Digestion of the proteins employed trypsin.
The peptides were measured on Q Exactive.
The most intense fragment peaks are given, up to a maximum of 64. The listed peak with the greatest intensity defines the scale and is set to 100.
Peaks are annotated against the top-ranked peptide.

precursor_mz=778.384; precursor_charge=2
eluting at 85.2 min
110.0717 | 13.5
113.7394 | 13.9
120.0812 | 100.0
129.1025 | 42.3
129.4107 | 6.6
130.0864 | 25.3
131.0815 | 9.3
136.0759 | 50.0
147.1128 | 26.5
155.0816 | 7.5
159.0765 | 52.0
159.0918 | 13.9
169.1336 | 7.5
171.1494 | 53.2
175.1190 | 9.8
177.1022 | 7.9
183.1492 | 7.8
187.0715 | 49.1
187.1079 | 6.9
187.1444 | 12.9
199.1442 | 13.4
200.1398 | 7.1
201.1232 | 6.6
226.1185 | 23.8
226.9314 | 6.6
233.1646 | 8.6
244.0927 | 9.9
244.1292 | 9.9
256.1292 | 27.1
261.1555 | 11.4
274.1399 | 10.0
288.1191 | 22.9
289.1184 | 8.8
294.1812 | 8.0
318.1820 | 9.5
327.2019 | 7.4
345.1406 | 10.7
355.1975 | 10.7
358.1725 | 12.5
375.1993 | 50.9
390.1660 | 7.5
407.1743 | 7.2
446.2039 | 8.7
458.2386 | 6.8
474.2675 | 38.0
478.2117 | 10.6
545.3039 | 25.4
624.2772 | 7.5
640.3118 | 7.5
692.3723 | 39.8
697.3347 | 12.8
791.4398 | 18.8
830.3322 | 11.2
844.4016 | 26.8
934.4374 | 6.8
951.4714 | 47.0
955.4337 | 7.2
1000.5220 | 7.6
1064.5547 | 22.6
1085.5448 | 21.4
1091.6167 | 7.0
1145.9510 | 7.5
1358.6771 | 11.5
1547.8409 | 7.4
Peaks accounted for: 147.1128: y1 +K, 261.1555: y2 +N, 375.1993: y3 +N, 474.2675: y4 +V, 545.3039: y5 +A, 692.3723: y6 +F, 791.4398: y7 +V, 951.4714: y8 +C(cam), 1064.5547: y9 +L, 159.0765: b2 +TG, 288.1191: b3 +E, 345.1406: b4 +G, 129.1025: y1-H2O, 130.0864: y1-NH3, 244.1292: y2-NH3, 358.1725: y3-NH3, 934.4374: y8-NH3, 131.0815: a2, 187.0715: internal-GE, 244.0927: internal-GEG, 318.1820: internal-GFL, 407.1743: internal-C(cam)VF, 478.2117: internal-GFLC(cam), 120.0812: immonium F
Proposed peptides:
1. TGEGFLC(cam)VFAVNNK - firm
Modifications: carbamidomethylation on C7
Molecular formula: C69H106N18O21S
Calculated monoisotopic mass: 1554.7501 Da
Precursor neutral mass: 1554.753 Da
Residues whose order the peaks leave open: T1-G2
Another precursor seems to contribute: VVSSVLQFGNMTFK, charge 2, m/z 778.91; its peaks: 199.1442: b2, 294.1812: y2, 640.3118: y5, 697.3347: y6, 844.4016: y7, 1085.5448: y9, 1358.6771: y12